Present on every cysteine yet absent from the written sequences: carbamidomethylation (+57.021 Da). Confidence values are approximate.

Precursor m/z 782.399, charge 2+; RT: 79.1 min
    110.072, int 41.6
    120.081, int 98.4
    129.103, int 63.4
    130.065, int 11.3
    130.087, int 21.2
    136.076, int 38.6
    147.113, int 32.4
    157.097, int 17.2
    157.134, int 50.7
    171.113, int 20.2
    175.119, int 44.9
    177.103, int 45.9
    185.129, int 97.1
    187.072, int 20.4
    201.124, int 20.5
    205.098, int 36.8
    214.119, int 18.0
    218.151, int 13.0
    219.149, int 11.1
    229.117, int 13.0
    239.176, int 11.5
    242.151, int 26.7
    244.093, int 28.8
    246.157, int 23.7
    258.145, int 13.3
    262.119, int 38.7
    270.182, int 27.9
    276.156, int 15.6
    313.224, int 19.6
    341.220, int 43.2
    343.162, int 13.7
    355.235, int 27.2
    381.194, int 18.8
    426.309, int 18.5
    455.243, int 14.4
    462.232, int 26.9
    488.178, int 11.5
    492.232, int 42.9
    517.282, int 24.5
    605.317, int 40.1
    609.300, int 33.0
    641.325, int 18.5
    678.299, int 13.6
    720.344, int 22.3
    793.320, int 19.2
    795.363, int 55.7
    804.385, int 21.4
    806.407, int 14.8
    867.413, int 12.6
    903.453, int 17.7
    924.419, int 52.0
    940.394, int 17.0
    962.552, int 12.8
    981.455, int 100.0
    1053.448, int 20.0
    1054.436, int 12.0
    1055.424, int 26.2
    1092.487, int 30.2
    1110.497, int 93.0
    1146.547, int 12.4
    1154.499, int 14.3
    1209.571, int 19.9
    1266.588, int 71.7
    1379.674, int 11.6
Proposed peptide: LAIGVEGGFDLSEEK
Estimated probability: 0.99
Mods: none
Theoretical neutral mass: 1562.7828 Da
Explained intensity: 63%
Backbone bonds with an ion: 11 of 14
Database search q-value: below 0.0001
Protein: Ubiquitin carboxyl-terminal hydrolase 5 (USP5, P45974)
Position in protein: 99-113
Residues the ladder does not order: L1-A2, S12-E13
Annotated peaks: 120.08 F immonium, 129.10 y1-H2O, 130.09 y1-NH3, 147.11 y1, 157.10 internal GV, 157.13 a2, 171.11 internal IG, 177.10 internal GF-CO, 185.13 b2, 187.07 internal EG, 201.12 internal LS, 205.10 internal GF, 229.12 internal VE, 242.15 internal AIG, 244.09 internal EGG, 258.15 y2-H2O, 262.12 internal GGF, 270.18 internal IGV, 276.16 y2, 341.22 internal AIGV, 343.16 internal GVEG, 355.24 b4, 492.23 y4, 605.32 y5, 720.34 y6, 867.41 y7, 981.46 y9, 1092.49 y10-H2O, 1110.50 y10, 1209.57 y11, 1266.59 y12, 1379.67 y13
Apparently also in the isolation window: AFVHWYVGEGM[Oxidation]EEGEFSEAR [z=3] - 175.12 y1, 246.16 y2, 455.24 b4, 462.23 y4, 609.30 y5, 641.33 b5, 795.36 y7, 804.39 b6, 903.45 b7, 1053.45 y9, 1146.55 b10

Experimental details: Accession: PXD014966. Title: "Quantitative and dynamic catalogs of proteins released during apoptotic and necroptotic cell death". Derived from Homo sapiens. Experimental condition: time: 7 h; method: label-free. Enzyme: trypsin. Ions fragmented via HCD.